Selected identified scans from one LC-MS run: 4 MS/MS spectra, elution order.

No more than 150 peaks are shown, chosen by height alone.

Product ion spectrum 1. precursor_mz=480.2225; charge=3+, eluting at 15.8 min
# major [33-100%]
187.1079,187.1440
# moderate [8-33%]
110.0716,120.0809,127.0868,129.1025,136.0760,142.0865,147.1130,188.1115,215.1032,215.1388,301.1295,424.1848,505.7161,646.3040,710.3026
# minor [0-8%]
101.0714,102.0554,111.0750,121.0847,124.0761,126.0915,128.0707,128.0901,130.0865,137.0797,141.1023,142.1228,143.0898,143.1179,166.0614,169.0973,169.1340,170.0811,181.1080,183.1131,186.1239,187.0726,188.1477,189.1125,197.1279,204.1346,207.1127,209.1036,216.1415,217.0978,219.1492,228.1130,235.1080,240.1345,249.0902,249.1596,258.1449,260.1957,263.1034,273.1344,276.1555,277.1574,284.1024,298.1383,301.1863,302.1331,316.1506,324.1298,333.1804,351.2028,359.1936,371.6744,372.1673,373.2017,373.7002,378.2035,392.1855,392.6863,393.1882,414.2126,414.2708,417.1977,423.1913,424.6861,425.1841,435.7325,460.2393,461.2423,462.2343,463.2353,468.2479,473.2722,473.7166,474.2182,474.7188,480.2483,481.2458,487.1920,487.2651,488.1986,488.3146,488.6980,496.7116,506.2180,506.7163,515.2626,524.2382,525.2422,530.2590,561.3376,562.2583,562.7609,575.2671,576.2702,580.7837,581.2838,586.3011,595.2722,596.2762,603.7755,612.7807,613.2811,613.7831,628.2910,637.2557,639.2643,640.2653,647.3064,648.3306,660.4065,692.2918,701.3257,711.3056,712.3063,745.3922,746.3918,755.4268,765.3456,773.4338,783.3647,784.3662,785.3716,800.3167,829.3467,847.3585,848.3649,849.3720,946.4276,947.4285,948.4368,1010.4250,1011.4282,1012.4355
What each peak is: 102.0554 = immonium E, 110.0716 = immonium H, 111.0750 = immonium H isotope, 129.1025 = y1-H2O, 130.0865 = y1-NH3, 136.0760 = immonium Y, 137.0797 = immonium Y isotope, 147.1130 = y1, 181.1080 = HA-CO internal, 187.0726 = AD internal, 187.1079 = a2, 187.1440 = TI-CO internal, 188.1115 = a2 isotope, 188.1477 = TI-CO internal isotope, 189.1125 = a2 2nd isotope, 197.1279 = TI-H2O internal, 209.1036 = HA internal, 215.1032 = b2, 215.1388 = TI internal, 216.1415 = TI internal isotope, 249.0902 = TM[+15.9949] internal, 249.1596 = IY-CO internal, 258.1449 = y2-H2O, 273.1344 = YH-CO internal, 276.1555 = y2, 277.1574 = IY internal, 298.1383 = b3-H2O, 301.1295 = YH internal, 302.1331 = YH internal isotope, 316.1506 = b3, 324.1298 = HAD internal, 359.1936 = y3-CH4SO, 372.1673 = YHA internal, 378.2035 = TIY internal, 392.1855 = y7-CH4SO 2+, 392.6863 = y7-CH4SO 2+ isotope, 393.1882 = y7-CH4SO 2+ 2nd isotope, 414.2126 = IYH internal, 423.1913 = y3, 424.1848 = y7 2+, 424.6861 = y7 2+ isotope, 425.1841 = y7 2+ 2nd isotope, 460.2393 = y4-CH4SO, 461.2423 = y4-CH4SO isotope, 473.7166 = y8-CH4SO 2+, 474.2182 = y8-CH4SO 2+ isotope, 474.7188 = y8-CH4SO 2+ 2nd isotope, 487.1920 = YHAD internal, 496.7116 = y8-H2O 2+, 505.7161 = y8 2+, 506.2180 = y8 2+ isotope, 506.7163 = y8 2+ 2nd isotope, 515.2626 = TIYH internal, 524.2382 = y4, 525.2422 = y4 isotope, 530.2590 = y9-CH4SO 2+, 562.2583 = y9 2+, 562.7609 = y9 2+ isotope, 575.2671 = y5-CH4SO, 576.2702 = y5-CH4SO isotope, 580.7837 = y10-CH4SO 2+, 581.2838 = y10-CH4SO 2+ isotope, 603.7755 = y10-H2O 2+, 612.7807 = y10 2+, 613.2811 = y10 2+ isotope, 613.7831 = y10 2+ 2nd isotope, 639.2643 = y5, 640.2653 = y5 isotope, 646.3040 = y6-CH4SO, 647.3064 = y6-CH4SO isotope, 692.2918 = y6-H2O, 710.3026 = y6, 711.3056 = y6 isotope, 712.3063 = y6 2nd isotope, 783.3647 = y7-CH4SO, 784.3662 = y7-CH4SO isotope, 785.3716 = y7-CH4SO 2nd isotope, 829.3467 = y7-H2O, 847.3585 = y7, 848.3649 = y7 isotope, 849.3720 = y7 2nd isotope, 946.4276 = y8-CH4SO, 947.4285 = y8-CH4SO isotope, 948.4368 = y8-CH4SO 2nd isotope, 1010.4250 = y8, 1011.4282 = y8 isotope, 1012.4355 = y8 2nd isotope
ID: DVTIYHADTM[+15.9949]EK
Reliability: secure, 99%
Modifications: oxidation on M10
Chemical formula: C61H95N15O23S
Organism: Drosophila melanogaster
Stretches of unproven order: D1-V2

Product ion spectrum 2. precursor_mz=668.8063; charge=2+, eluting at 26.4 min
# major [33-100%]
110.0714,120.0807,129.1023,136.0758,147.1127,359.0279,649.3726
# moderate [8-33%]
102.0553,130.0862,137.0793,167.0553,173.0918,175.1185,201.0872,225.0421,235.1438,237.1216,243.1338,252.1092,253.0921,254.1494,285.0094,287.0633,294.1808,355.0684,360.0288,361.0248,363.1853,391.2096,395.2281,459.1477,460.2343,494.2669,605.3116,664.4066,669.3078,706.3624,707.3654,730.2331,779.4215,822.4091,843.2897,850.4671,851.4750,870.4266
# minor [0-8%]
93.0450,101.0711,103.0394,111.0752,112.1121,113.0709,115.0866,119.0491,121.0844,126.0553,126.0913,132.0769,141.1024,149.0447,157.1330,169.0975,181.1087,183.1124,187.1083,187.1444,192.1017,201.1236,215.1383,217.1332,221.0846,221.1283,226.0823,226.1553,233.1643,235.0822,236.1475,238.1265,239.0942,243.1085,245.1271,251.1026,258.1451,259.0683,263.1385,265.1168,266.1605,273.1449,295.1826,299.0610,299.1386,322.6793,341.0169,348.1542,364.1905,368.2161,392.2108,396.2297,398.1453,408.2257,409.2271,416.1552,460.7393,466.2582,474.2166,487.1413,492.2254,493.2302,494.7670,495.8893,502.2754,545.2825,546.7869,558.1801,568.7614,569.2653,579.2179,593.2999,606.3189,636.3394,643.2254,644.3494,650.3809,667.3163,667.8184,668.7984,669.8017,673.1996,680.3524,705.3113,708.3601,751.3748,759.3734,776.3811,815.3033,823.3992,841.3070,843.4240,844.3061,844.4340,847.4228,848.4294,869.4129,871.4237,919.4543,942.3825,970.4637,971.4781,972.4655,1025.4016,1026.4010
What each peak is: 102.0553 = immonium E, 110.0714 = immonium H, 111.0752 = immonium H isotope, 120.0807 = immonium F, 121.0844 = immonium F isotope, 129.1023 = y1-H2O, 130.0862 = y1-NH3, 147.1127 = y1, 173.0918 = a2, 201.0872 = b2, 294.1808 = y2, 295.1826 = y2 isotope, 395.2281 = y3, 396.2297 = y3 isotope, 459.1477 = a4, 487.1413 = b4, 494.2669 = y9 2+, 494.7670 = y9 2+ isotope, 558.1801 = b5, 568.7614 = y10 2+, 569.2653 = y10 2+ isotope, 664.4066 = y6, 673.1996 = b6, 730.2331 = b7, 779.4215 = y7, 850.4671 = y8, 851.4750 = y8 isotope, 942.3825 = b9
ID: AEC[+45.9877]HADGLVTFK
Reliability: probable, 90%
Organism: Drosophila melanogaster

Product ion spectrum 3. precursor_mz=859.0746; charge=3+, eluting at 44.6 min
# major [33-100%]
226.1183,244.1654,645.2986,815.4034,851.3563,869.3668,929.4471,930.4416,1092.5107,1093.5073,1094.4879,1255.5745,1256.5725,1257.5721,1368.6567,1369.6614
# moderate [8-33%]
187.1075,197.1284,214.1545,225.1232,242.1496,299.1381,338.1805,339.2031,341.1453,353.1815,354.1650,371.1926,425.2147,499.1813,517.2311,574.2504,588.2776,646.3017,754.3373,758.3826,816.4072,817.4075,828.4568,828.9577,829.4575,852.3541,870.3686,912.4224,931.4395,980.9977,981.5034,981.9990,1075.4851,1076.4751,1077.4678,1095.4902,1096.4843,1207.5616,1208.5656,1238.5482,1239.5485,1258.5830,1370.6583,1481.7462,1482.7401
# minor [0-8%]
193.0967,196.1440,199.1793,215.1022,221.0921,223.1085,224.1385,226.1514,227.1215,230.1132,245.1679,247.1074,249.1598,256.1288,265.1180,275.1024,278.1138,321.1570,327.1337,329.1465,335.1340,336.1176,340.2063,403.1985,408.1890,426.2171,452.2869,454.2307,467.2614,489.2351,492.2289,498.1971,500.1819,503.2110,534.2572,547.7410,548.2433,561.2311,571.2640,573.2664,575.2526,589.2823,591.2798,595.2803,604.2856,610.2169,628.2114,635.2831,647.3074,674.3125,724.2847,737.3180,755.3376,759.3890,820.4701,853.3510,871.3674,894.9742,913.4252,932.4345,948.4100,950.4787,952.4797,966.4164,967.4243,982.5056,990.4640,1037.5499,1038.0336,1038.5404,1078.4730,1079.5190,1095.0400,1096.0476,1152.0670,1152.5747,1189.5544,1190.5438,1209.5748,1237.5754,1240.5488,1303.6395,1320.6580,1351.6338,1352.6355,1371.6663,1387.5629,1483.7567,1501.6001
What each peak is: 193.0967 = YG-CO internal, 214.1545 = a2, 221.0921 = YG internal, 224.1385 = b2-H2O, 225.1232 = b2-NH3, 226.1183 = PQ internal, 227.1215 = PQ internal isotope, 242.1496 = b2, 278.1138 = YN internal, 299.1381 = YY-CO internal, 321.1570 = y2-NH3, 327.1337 = YY internal, 335.1340 = YNG internal, 336.1176 = GYD internal, 338.1805 = y2, 339.2031 = PQL internal, 340.2063 = PQL internal isotope, 341.1453 = DPQ internal, 353.1815 = b3-H2O, 354.1650 = b3-NH3, 371.1926 = b3, 408.1890 = y3-NH3, 425.2147 = y3, 426.2171 = y3 isotope, 452.2869 = PQLI internal, 454.2307 = DPQL internal, 498.1971 = YYNG internal, 499.1813 = YGYD internal, 500.1819 = YGYD internal isotope, 517.2311 = b4-NH3, 534.2572 = b4, 573.2664 = b5-H2O, 574.2504 = b5-NH3, 575.2526 = b5-NH3 isotope, 588.2776 = y4, 589.2823 = y4 isotope, 591.2798 = b5, 645.2986 = y5, 646.3017 = y5 isotope, 647.3074 = y5 2nd isotope, 737.3180 = b6-NH3, 754.3373 = b6, 755.3376 = b6 isotope, 758.3826 = y6, 759.3890 = y6 isotope, 815.4034 = y7, 816.4072 = y7 isotope, 817.4075 = y7 2nd isotope, 851.3563 = b7-H2O, 852.3541 = b7-H2O isotope, 853.3510 = b7-H2O 2nd isotope, 869.3668 = b7, 870.3686 = b7 isotope, 871.3674 = b7 2nd isotope, 912.4224 = y8-NH3, 913.4252 = y8-NH3 isotope, 929.4471 = y8, 948.4100 = b8-H2O, 966.4164 = b8, 967.4243 = b8 isotope, 1075.4851 = y9-NH3, 1076.4751 = b9-H2O, 1092.5107 = y9, 1093.5073 = y9 isotope, 1094.4879 = b9, 1095.4902 = b9 isotope, 1096.4843 = b9 2nd isotope, 1189.5544 = b10-H2O, 1190.5438 = b10-NH3, 1207.5616 = b10, 1208.5656 = b10 isotope, 1209.5748 = b10 2nd isotope, 1238.5482 = y10-NH3, 1239.5485 = y10-NH3 isotope, 1240.5488 = y10-NH3 2nd isotope, 1255.5745 = y10, 1256.5725 = y10 isotope, 1257.5721 = y10 2nd isotope, 1258.5830 = y10 3rd isotope, 1320.6580 = b11, 1351.6338 = y11-NH3, 1352.6355 = y11-NH3 isotope, 1368.6567 = y11, 1369.6614 = y11 isotope, 1370.6583 = y11 2nd isotope, 1371.6663 = y11 3rd isotope, 1481.7462 = y12, 1482.7401 = y12 isotope
ID: QIEYGYDPQLIYYNGIGYSYR
Reliability: secure, 99%
Modifications: none
Chemical formula: C121H167N27O36
Organism: Drosophila melanogaster
Stretches of unproven order: Q1-I2, Y20-R21

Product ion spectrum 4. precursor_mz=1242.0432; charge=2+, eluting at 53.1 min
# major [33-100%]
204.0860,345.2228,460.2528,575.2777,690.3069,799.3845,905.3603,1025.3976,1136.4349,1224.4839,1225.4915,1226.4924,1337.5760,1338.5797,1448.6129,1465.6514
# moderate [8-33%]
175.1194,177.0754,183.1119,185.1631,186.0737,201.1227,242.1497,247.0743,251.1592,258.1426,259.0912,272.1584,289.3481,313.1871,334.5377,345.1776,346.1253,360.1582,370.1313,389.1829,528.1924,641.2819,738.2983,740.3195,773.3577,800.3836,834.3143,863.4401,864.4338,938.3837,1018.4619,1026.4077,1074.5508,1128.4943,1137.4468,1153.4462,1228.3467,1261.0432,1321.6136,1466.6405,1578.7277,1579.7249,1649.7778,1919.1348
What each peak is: 183.1119 = LS-H2O internal, 201.1227 = LS internal, 242.1497 = LQ internal, 247.0743 = b2, 258.1426 = y2-NH3, 259.0912 = EE internal, 313.1871 = ALQ internal, 346.1253 = SEE internal, 360.1582 = b3, 460.2528 = y4, 575.2777 = y5, 690.3069 = y6, 834.3143 = b7, 905.3603 = b8, 938.3837 = y8, 1025.3976 = y9, 1026.4077 = y9 isotope, 1128.4943 = b10-H2O, 1136.4349 = y10-NH3, 1137.4468 = y10-NH3 isotope, 1153.4462 = y10, 1224.4839 = y11, 1225.4915 = y11 isotope, 1226.4924 = y11 2nd isotope, 1337.5760 = y12, 1338.5797 = y12 isotope, 1448.6129 = y13-NH3, 1465.6514 = y13, 1578.7277 = y14, 1579.7249 = y14 isotope, 1649.7778 = y15
ID: MDLSEEEALQIAQSC[+45.9877]VDDNAQK
Reliability: probable, 90%
Organism: Drosophila melanogaster

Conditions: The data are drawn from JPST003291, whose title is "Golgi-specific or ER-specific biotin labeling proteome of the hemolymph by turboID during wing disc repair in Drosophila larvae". Sample organism: Drosophila melanogaster. Recorded for this sample: material: larval hemolymph; genotype: fat body Mgat2-V5-TurboID (Golgi-targeted); treatment: wing disc ablation. The peptides come from proteins digested with trypsin. Instrument: Q Exactive (fragmentation by HCD).